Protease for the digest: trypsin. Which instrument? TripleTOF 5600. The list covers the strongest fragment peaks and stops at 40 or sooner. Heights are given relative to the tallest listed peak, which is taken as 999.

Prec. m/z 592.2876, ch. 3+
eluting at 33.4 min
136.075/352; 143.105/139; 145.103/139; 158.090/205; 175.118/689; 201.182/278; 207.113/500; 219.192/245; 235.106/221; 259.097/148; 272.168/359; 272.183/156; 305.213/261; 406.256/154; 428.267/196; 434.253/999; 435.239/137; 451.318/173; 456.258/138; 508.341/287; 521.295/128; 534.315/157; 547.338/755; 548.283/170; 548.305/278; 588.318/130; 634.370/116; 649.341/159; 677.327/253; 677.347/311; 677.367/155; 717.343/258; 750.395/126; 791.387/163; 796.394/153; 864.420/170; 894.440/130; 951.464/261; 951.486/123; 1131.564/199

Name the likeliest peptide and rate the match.
(+304.21)-ENEFSFEDNAIR
P(correct): 0.99

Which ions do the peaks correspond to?
y1 = 175.118, y5 = 588.318, y6 = 717.343, y7 = 864.420, y8 = 951.464, b1 = 434.253, b2 = 548.305, b3 = 677.347, y1-NH3 = 158.090, y4-NH3 = 456.258, a1 = 406.256, a3 = 649.341, intact tag = 305.213